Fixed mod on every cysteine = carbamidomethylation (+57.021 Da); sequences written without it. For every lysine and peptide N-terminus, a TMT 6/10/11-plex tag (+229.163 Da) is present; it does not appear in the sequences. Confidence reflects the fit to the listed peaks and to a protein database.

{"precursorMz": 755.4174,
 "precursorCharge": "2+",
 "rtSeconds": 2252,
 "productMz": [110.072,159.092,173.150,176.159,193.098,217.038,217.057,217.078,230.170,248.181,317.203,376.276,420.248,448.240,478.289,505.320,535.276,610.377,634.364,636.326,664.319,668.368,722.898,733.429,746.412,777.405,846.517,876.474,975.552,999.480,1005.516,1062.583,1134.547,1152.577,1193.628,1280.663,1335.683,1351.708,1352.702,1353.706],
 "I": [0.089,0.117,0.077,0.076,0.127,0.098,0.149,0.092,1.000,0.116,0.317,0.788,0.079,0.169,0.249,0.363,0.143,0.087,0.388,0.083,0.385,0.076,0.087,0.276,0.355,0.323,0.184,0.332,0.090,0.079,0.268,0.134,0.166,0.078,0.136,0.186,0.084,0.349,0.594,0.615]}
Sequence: SMSELVEEK
ID confidence: 99%
PTMs: only the fixed ones
Chemical formula: C59[13C]8H114N12[15N]2O22S
Mass error: +2.7 ppm
Share of listed intensity explained: 64%
Protein: SPHK1 interactor, AKAP domain containing (Sphkap, A0A8I6AFF4)
Location: 1570-1578
Order not shown by the fragments: none
Peak annotations: 230.17 tag ion; 376.28 y1+; 634.36 y3+; 664.32 b4+; 505.32 y2+; 746.41 p-H2O++; 876.47 b6+; 777.41 b5+; 317.20 b1+; 733.43 y4+; 1005.52 b7+; 846.52 y5+; 448.24 b2+; 1134.55 b8+; 535.28 b3+; 1193.63 y8+; 1062.58 y7+; 975.55 y6+; 636.33 a4+; 420.25 a2+

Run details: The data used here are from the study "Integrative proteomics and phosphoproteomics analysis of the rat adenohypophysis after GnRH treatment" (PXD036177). Species: Rattus norvegicus. Sample conditions: material: adenohypophysis; multiplexed conditions: negative control and GnRH (gonadorelin) treated. The digest was prepared with trypsin. Instrument: Q Exactive HF, HCD.